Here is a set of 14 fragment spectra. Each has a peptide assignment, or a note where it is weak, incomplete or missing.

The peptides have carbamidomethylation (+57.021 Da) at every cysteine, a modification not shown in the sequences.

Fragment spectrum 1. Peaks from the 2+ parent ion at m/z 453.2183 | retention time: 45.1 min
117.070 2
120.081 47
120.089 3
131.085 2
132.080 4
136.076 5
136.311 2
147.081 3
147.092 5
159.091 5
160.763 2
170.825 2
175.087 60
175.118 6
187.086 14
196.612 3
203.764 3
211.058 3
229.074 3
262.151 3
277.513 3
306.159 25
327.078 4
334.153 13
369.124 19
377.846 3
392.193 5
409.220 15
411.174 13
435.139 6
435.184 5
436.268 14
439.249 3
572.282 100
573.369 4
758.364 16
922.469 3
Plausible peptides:
  FWYFSR, 99%
Molecular formula: C47H56N10O9
Error: -1.2 ppm
Explained intensity: 56%
Neutral mass: 904.422 Da
Ions assigned:
* 572.28 = y4
* 120.08 = Imm-F
* 306.16 = a2
* 758.36 = y5
* 409.22 = y3
* 334.15 = b2
* 175.12 = y1
* 392.19 = y3-NH3
* 136.08 = Imm-Y
* 159.09 = Imm-W
* 262.15 = y2

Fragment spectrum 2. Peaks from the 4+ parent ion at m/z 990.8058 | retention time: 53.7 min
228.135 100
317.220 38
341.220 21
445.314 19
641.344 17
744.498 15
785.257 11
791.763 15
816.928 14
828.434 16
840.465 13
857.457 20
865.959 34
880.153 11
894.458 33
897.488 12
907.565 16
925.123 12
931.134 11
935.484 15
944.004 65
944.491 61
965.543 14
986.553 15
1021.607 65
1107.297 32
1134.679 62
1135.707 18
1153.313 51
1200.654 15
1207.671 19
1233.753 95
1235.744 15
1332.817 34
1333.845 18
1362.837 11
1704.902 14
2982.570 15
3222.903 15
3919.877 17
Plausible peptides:
  INIYHNTASNTFRVVGVKLQDQQVVINYSIVKGLK picked at isotope +1, 90%
Molecular formula: C179H292N50O51
Explained intensity: 58%
Neutral mass: 3959.194 Da (M+1 peak)
Ions assigned:
* 228.14 = b2
* 1233.75 = y11
* 944.00 = b17^2
* 1021.61 = y9
* 1134.68 = y10
* 317.22 = y3
* 1332.82 = y12
* 865.96 = b15^2
* 894.46 = b16^2
* 341.22 = b3
* 445.31 = y4
* 641.34 = b5
* 907.57 = y8
* 744.50 = y7
* 935.48 = b17-NH3^2

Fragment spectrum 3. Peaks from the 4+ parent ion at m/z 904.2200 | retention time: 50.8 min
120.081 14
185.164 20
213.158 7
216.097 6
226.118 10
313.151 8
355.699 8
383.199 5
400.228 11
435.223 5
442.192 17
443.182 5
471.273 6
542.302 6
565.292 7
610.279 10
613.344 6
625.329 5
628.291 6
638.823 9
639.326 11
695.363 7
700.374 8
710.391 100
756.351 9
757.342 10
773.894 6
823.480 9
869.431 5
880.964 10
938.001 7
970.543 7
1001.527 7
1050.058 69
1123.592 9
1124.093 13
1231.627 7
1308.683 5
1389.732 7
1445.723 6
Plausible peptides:
  VIPSQESVQLASQ[+0.9840]FPGAITLTHSGGHFIPAAAPQR, 70%
  VIPSQESVQ[+0.9840]LASQFPGAITLTHSGGHFIPAAAPQR, 10%
  VIPSQ[+0.9840]ESVQLASQFPGAITLTHSGGHFIPAAAPQR, 10%
Neutral mass: 3612.851 Da
Ions assigned for the leading candidate:
* 710.39 = y7
* 1050.06 = y21^2
* 185.16 = a2
* 442.19 = int(PSQE)
* 120.08 = Imm-F
* 1124.09 = y22^2 M+1
* 400.23 = y3
* 226.12 = int(PQ)
* 880.96 = y17^2
* 823.48 = y8
* 1123.59 = y22^2
* 313.15 = int(PSQ)
* 700.37 = y21^3
* 355.70 = y7^2
* 1231.63 = y24^2
* 213.16 = b2
* 1001.53 = y20^2
* 970.54 = y9
* 628.29 = int(PSQESV)
* 542.30 = y5
* 1445.72 = y14
* 773.89 = y15^2
* 216.10 = int(SQ)
* 613.34 = y6
* 1308.68 = y13
* 383.20 = y3-NH3
* 625.33 = y18^3

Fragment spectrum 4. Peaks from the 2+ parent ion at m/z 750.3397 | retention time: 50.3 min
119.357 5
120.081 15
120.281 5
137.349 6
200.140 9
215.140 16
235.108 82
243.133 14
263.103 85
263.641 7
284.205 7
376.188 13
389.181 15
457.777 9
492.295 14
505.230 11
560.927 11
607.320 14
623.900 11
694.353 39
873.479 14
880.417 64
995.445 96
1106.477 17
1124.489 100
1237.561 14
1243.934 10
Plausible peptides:
  N[+0.9840]FLEDGESDGFLR, 99%
Molecular formula: C65H94N16O25
Error: +4.8 ppm
Explained intensity: 84%
Neutral mass: 1498.665 Da
Ions assigned:
* 1124.49 = y10
* 995.45 = y9
* 263.10 = b2
* 235.11 = a2
* 880.42 = y8
* 694.35 = y6
* 1106.48 = y10-H2O
* 215.14 = int(LE-CO)
* 120.08 = Imm-F
* 243.13 = int(LE)
* 607.32 = y5
* 492.30 = y4
* 1237.56 = y11
* 376.19 = b3
* 505.23 = b4

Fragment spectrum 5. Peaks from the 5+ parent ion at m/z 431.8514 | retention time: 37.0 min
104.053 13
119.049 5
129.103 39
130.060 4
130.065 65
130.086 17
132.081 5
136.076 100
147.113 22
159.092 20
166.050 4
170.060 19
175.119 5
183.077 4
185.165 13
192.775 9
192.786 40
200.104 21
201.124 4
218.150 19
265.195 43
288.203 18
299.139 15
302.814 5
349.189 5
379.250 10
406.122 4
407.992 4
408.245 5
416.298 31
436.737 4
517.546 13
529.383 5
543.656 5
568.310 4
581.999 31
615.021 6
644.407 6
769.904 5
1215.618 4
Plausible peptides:
  AQLVDMKRLEVDIDIKIR, 99%
Molecular formula: C94H167N27O28S
Error: +0.5 ppm
Explained intensity: 31%
Neutral mass: 2154.221 Da
Ions assigned:
* 265.20 = y4^2
* 416.30 = y3
* 582.00 = y14^3
* 200.10 = b2
* 288.20 = y2
* 104.05 = Imm-M
* 379.25 = y6^2
* 615.02 = y15^3
* 644.41 = y5
* 175.12 = y1
* 543.66 = y13^3
* 529.38 = y4
* 183.08 = b2-NH3

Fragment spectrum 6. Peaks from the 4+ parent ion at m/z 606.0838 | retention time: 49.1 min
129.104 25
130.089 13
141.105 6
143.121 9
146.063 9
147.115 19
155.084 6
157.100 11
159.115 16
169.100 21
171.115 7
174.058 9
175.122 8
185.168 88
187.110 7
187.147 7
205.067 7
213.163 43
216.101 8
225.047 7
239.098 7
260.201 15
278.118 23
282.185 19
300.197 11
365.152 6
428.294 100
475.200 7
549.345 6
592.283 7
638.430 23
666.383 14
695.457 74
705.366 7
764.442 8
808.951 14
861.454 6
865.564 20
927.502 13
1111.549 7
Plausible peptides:
  [+43.0058]-IVSWSQVGVEPSIMGIGPIPAIK, 90%
Molecular formula: C111H181N27O31S
Error: -3.2 ppm
Explained intensity: 56%
Neutral mass: 2420.306 Da
Ions assigned:
* 428.29 = y4
* 695.46 = y7
* 129.10 = a1
* 638.43 = y6
* 169.10 = int(PA)
* 865.56 = y9
* 147.12 = y1
* 282.19 = int(IPA)
* 159.12 = int(VS-CO)
* 260.20 = y2
* 130.09 = y1-NH3
* 157.10 = b1
* 143.12 = int(GI-CO)
* 216.10 = int(SQ)
* 187.11 = int(VS)
* 171.12 = int(GI)
* 155.08 = int(GP)
* 141.11 = int(PA-CO)

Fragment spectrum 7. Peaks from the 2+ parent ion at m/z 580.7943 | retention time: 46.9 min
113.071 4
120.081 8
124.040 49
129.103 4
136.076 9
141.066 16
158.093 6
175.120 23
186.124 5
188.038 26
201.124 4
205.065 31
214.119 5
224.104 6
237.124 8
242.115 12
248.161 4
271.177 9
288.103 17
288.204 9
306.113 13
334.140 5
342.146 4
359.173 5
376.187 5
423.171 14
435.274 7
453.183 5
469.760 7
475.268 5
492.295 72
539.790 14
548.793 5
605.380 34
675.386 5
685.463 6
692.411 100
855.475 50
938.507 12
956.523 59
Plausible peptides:
  GM[+15.9949]TYSIGFLR, 99%
Molecular formula: C52H81N13O15S
Error: +3.8 ppm
Explained intensity: 75%
Neutral mass: 1159.574 Da
Ions assigned:
* 692.41 = y6
* 492.30 = y4
* 956.52 = y8
* 855.48 = y7
* 605.38 = y5
* 205.07 = b2
* 175.12 = y1
* 288.10 = b3-H2O
* 141.07 = b2-CH4SO
* 306.11 = b3
* 242.12 = b3-CH4SO
* 938.51 = y8-H2O
* 288.20 = y2
* 271.18 = y2-NH3
* 136.08 = Imm-Y
* 120.08 = Imm-F
* 435.27 = y3
* 469.76 = y8-H2O^2
* 158.09 = y1-NH3
* 548.79 = p-CH4SO^2
* 675.39 = y6-NH3
* 475.27 = y4-NH3
* 201.12 = int(SI)

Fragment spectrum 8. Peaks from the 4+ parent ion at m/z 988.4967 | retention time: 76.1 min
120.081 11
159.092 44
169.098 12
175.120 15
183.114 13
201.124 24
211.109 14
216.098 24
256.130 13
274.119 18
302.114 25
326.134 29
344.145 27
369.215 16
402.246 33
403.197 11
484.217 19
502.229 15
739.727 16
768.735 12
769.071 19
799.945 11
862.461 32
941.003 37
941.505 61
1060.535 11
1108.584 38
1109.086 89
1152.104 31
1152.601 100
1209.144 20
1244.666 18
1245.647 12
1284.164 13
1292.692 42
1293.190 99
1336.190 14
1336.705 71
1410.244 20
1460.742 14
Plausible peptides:
  EVDWSQNTATFSPAISPTHPGEGLVLRPLCTADLN[+0.9840]R, 90%
Molecular formula: C172H268N48O57S
Error: +7.8 ppm
Explained intensity: 74%
Neutral mass: 3949.958 Da
Ions assigned:
* 1152.60 = y21^2
* 1293.19 = y24^2
* 1109.09 = y20^2
* 1336.71 = y25^2
* 941.51 = y17^2
* 159.09 = Imm-W
* 862.46 = y24^3
* 326.13 = b3-H2O
* 344.15 = b3
* 302.11 = int(DW)
* 201.12 = a2
* 216.10 = int(SQ)
* 1209.14 = y22^2
* 1410.24 = y26^2
* 769.07 = y21^3 M+1
* 1244.67 = y23^2
* 274.12 = int(WS)
* 739.73 = y20^3
* 369.22 = int(SPAI)
* 175.12 = y1
* 211.11 = b2-H2O
* 256.13 = int(SPA)
* 169.10 = int(PA)
* 768.74 = y21^3
* 799.95 = y14^2
* 120.08 = Imm-F
* 403.20 = int(FSPA)

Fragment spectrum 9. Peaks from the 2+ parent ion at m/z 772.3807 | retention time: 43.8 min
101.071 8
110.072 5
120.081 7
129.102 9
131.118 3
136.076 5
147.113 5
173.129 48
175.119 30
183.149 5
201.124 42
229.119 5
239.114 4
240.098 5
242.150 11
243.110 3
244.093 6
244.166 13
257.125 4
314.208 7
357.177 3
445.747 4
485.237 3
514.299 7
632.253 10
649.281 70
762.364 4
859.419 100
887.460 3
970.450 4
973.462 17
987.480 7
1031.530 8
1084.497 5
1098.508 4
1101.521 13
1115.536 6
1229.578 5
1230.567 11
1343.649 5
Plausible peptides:
  TVLDQQPIPMMDR, 60%
  TVLQ[+0.9840]QNPIPMMDR, 30%
Neutral mass: 1542.747 Da
Ions assigned for the leading candidate:
* 859.42 = y7
* 649.28 = y5
* 173.13 = a2
* 201.12 = b2
* 175.12 = y1
* 1230.57 = y10
* 632.25 = y5-NH3
* 101.07 = Imm-Q
* 314.21 = b3
* 987.48 = y8
* 244.09 = int(DQ)
* 1115.54 = y9
* 1343.65 = y11
* 229.12 = int(LD)
* 257.13 = int(QQ)
* 1098.51 = y9-NH3
* 762.36 = y6
* 970.45 = y8-NH3
* 357.18 = int(LDQ)
* 485.24 = y8-H2O^2

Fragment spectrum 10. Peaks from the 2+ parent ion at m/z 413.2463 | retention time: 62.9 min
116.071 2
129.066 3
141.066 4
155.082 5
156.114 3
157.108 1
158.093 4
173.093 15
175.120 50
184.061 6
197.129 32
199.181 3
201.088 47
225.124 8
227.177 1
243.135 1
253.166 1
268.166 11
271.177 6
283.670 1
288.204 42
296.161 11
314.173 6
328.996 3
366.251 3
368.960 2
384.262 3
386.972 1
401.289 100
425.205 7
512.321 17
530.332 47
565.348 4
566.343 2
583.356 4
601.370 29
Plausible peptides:
  [-17.0265]-QLAELLR, 50%
  [-17.0265]-QIAEIIR, 50%
Neutral mass: 824.478 Da
Ions assigned for the leading candidate:
* 401.29 = y3
* 175.12 = y1
* 201.09 = int(AE)
* 530.33 = y4
* 288.20 = y2
* 197.13 = a2
* 601.37 = y5
* 512.32 = y4-H2O
* 173.09 = int(AE-CO)
* 268.17 = a3
* 296.16 = b3
* 225.12 = b2
* 425.21 = b4
* 271.18 = y2-NH3
* 314.17 = int(LAE)
* 583.36 = y5-H2O
* 158.09 = y1-NH3
* 199.18 = int(LL-CO)
* 384.26 = y3-NH3
* 227.18 = int(LL)
* 243.14 = int(EL)
* 157.11 = y1-H2O

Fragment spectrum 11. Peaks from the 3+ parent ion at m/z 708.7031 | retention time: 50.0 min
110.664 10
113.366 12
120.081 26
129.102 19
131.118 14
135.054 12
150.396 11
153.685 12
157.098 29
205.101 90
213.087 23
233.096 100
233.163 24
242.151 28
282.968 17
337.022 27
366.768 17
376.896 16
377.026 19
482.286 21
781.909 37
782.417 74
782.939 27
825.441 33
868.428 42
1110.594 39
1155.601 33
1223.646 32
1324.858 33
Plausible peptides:
  TMIQSPSGVILQEAADVHAR picked at isotope +1, 90%
Molecular formula: C90H151N27O30S
Explained intensity: 58%
Neutral mass: 2123.087 Da (M+1 peak)
Ions assigned:
* 233.10 = b2
* 205.10 = a2
* 782.42 = y15^2 M+1
* 868.43 = y8
* 1110.59 = b11-NH3
* 781.91 = y15^2
* 825.44 = y16^2
* 157.10 = int(GV)
* 242.15 = int(IQ)
* 482.29 = y4
* 129.10 = int(GV-CO)

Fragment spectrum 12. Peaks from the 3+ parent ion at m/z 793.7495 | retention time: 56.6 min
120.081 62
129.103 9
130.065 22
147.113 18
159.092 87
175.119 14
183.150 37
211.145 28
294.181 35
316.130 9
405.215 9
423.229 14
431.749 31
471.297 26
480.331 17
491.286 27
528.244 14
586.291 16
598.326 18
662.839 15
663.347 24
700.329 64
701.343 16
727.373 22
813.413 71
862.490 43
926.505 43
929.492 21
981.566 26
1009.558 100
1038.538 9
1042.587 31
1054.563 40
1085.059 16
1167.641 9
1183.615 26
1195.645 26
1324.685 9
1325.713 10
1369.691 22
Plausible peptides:
  PIIRPNNGFWEQLINYEFK picked at isotope +1, 90%
Molecular formula: C113H164N28O29
Explained intensity: 78%
Neutral mass: 2378.227 Da (M+1 peak)
Ions assigned:
* 1009.56 = b9
* 159.09 = Imm-W
* 813.41 = y6
* 700.33 = y5
* 120.08 = Imm-F
* 926.51 = y7
* 862.49 = b8
* 1054.56 = y8
* 183.15 = a2
* 294.18 = y2
* 431.75 = b8^2
* 211.15 = b2
* 1183.62 = y9
* 981.57 = a9
* 1195.65 = b10
* 1369.69 = y10
* 147.11 = y1
* 598.33 = b10^2
* 480.33 = b4
* 586.29 = y4
* 662.84 = b11^2
* 423.23 = y3
* 316.13 = int(WE)
* 129.10 = y1-H2O
* 1167.64 = a10
* 1324.69 = b11
* 405.22 = y3-H2O

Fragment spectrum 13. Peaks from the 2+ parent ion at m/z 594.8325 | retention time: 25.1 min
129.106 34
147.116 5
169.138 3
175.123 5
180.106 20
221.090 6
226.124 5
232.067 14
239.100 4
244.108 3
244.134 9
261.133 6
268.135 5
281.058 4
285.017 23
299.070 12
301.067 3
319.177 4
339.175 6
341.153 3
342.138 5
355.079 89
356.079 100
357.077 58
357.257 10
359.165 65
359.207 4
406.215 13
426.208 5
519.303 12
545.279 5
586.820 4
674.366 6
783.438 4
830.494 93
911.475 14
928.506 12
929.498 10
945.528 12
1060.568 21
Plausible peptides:
  KDDRKKVDGK, 60%
  another sequence or form, 40%
Neutral mass: 1187.650 Da
Ions assigned:
* 1060.57 = y9
* 928.51 = y8-NH3

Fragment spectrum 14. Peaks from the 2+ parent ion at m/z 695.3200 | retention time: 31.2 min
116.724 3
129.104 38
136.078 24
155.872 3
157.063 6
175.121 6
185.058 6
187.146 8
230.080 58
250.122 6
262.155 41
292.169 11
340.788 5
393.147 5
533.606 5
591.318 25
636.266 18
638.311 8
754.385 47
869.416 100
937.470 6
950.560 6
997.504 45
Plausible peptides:
  N[+0.9840]NYKDYSLESR, 55%
  NN[+0.9840]YKDYSLESR, 35%
Neutral mass: 1388.625 Da
Ions assigned for the leading candidate:
* 869.42 = y7
* 230.08 = b2
* 754.39 = y6
* 997.50 = y8
* 262.16 = y2
* 591.32 = y5
* 136.08 = Imm-Y
* 636.27 = b5
* 292.17 = int(YK)
* 175.12 = y1
* 393.15 = b3

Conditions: Sample: Homo sapiens. Cleaved with trypsin. The peptide ions were fragmented by HCD.